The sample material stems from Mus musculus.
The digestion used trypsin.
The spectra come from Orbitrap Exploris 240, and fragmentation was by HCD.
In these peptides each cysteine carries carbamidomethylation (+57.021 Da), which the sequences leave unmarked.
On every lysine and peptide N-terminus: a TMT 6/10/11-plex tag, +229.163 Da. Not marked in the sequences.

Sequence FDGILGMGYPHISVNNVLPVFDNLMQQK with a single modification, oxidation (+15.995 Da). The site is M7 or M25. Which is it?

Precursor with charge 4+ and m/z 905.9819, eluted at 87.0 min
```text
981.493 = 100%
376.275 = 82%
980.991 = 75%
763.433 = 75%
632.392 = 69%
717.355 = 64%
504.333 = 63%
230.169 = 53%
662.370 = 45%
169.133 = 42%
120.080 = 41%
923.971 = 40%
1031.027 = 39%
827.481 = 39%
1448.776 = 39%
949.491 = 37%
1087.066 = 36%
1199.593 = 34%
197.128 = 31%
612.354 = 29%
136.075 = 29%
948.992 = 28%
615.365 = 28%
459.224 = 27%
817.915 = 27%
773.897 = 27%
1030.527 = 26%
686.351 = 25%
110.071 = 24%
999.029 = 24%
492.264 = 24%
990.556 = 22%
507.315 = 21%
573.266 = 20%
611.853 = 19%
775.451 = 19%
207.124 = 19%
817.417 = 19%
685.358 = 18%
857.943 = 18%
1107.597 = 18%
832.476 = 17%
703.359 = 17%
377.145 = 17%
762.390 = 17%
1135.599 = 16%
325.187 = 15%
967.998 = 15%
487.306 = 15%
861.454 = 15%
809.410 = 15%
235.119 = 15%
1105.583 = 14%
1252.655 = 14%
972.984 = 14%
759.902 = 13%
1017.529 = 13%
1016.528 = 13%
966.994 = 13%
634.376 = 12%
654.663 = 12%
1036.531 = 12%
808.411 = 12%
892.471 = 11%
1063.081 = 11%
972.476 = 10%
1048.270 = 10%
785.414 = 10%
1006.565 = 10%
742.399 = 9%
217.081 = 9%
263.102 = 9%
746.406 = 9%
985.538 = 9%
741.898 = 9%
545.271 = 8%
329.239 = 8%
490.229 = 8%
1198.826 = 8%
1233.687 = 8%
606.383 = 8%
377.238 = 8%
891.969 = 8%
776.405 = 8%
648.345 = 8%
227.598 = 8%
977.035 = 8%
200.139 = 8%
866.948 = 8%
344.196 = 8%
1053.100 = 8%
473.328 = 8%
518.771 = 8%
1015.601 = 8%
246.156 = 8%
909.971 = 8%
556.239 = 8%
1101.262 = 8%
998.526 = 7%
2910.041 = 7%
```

The answer is M7, corresponding to FDGILGM[+15.9949]GYPHISVNNVLPVFDNLMQQK. b11 2+ at 717.355, y4 at 763.433 and b16 2+ at 980.991 will fit M7 but will not fit M25.

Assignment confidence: 99%
Labelled peaks: 376.275 -> y1, 504.333 -> y2, 632.392 -> y3, 763.433 -> y4, 990.556 -> y6, 1105.583 -> y7, 1252.655 -> y8, 1448.776 -> y10, 949.491 -> y23 3+, 377.238 -> b1, 492.264 -> b2, 662.370 -> b4, 775.451 -> b5, 832.476 -> b6, 1036.531 -> b8, 1199.593 -> b9, 717.355 -> b11 2+, 773.897 -> b12 2+, 817.417 -> b13 2+, 866.948 -> b14 2+, 923.971 -> b15 2+, 980.991 -> b16 2+, 1030.527 -> b17 2+, 1087.066 -> b18 2+, 1135.599 -> b19 2+, 487.306 -> y2-NH3, 615.365 -> y3-NH3, 746.406 -> y4-NH3, 985.538 -> y15-H2O 2+, 808.411 -> b13-H2O 2+, 857.943 -> b14-H2O 2+, 972.476 -> b16-NH3 2+, 634.376 -> a4, 169.133 -> internal PV-CO, 197.128 -> internal PV, 207.124 -> internal PH-CO, 235.119 -> internal PH, 263.102 -> internal FD, 344.196 -> internal PVF, 377.145 -> internal FDN, 459.224 -> internal PVFD, 490.229 -> internal FDNL, 573.266 -> internal PVFDN, 648.345 -> internal PHISVN, 686.351 -> internal PVFDNL, 110.071 -> imm(H), 120.080 -> imm(F), 136.075 -> imm(Y), 230.169 -> tag ion, 817.915 -> b13 2+ isotope, 972.984 -> b16-NH3 2+ isotope, 981.493 -> b16 2+ isotope, 1031.027 -> b17 2+ isotope